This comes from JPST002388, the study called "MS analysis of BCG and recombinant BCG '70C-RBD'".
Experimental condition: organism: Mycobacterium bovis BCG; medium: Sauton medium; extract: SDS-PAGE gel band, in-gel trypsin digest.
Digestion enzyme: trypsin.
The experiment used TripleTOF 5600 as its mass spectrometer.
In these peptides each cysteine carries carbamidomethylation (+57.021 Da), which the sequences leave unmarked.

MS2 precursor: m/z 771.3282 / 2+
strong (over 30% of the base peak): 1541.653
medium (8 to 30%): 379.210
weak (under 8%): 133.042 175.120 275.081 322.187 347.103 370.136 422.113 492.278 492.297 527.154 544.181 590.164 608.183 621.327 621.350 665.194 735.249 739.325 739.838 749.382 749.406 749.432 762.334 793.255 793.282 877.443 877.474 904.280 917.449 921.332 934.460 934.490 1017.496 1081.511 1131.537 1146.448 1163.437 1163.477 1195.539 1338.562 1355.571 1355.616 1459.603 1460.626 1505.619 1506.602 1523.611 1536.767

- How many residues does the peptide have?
  The peptide has 13 residues.

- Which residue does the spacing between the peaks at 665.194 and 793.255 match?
  Spacing 128.061 -> glutamine (Q), residue mass 128.059.

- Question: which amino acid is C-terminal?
  R = arginine.

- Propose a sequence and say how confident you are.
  {"GECNM[Oxidation]GQQEIGFR": "very high, 99%"}

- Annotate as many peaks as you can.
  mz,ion
133.042,immonium C(cam)
175.120,y1+
322.187,y2+
347.103,b3+
379.210,y3+
492.297,y4+
544.181,b5-CH4SO+
590.164,b5-H2O+
608.183,b5+
621.327,y5+
665.194,b6+
739.325,precursor-CH4SO++
749.406,y6+
762.334,precursor-H2O++
793.255,b7+
877.443,y7+
904.280,b8-NH3+
917.449,y8-NH3+
921.332,b8+
934.460,y8+
1081.511,y9+
1163.437,b10+
1195.539,y10+
1338.562,y11-NH3+
1355.571,y11+
1541.653,precursor+

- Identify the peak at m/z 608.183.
  Peak m/z 608.183 -> b5+: the first 5 residues (GECNM), charge 1+.